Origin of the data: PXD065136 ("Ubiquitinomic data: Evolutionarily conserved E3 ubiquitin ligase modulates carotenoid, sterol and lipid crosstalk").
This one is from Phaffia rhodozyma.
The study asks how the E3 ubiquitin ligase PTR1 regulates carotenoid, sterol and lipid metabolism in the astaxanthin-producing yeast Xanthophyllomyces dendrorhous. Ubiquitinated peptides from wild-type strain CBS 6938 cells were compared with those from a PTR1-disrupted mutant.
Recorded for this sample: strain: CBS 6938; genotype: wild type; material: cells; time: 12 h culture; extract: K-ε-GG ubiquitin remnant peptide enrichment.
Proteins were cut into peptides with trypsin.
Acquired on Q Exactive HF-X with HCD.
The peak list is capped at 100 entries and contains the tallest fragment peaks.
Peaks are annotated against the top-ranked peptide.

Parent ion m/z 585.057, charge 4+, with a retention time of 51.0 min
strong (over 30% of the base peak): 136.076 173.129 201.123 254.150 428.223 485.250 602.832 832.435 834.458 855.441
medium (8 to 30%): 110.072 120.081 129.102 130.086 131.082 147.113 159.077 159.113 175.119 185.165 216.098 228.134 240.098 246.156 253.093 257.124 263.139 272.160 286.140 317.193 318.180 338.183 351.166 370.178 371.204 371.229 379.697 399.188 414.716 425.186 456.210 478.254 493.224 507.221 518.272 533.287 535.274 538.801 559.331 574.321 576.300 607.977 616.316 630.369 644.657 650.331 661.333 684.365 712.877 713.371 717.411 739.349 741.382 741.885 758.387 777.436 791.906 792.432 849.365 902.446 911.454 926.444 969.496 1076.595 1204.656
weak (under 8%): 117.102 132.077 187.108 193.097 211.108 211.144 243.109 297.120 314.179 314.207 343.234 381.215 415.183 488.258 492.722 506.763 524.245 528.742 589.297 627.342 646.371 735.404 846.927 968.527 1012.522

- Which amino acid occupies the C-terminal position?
  That is arginine (R).

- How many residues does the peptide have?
  It has 22 residues.

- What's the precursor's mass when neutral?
  In daltons, 2336.199, from (m/z − 1.00728) × 4.

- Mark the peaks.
  y1 at 175.119, y2 at 246.156, y3 at 317.193, y4 at 559.331, y5 at 630.369, y6 at 777.436, y7 at 834.458, y8 at 1076.595, y8^2 at 538.801, y9^2 at 574.321, y10 at 1204.656, y10^2 at 602.832, y12^2 at 712.877, y13^2 at 741.382, y14^2 at 791.906, b2 at 159.077, b3 at 272.160, b4 at 371.229, b6 at 627.342, b7 at 684.365, y16-H2O^2 at 846.927, y17-NH3^2 at 911.454, b3-H2O at 254.150, a2 at 131.082, a4 at 343.234, int. TGG at 216.098, int. QGA at 257.124, int. GAK(gg) at 371.204, int. GAK(gg)G at 428.223, int. AK(gg)GF at 518.272, F immonium at 120.081, Y immonium at 136.076, y13^2 13C at 741.885

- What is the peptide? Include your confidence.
  ASIVQQGATGGYGAK(gg)GFAK(gg)AAR 0.90

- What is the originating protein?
  Uncharacterized protein (A0A0F7SML0), residues 325 to 346.

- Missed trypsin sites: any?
  Missed cleavages: none.

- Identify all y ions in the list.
  y1, y2, y3, y4, y5, y6, y7, y8, y9, y10, y12, y13 and y14.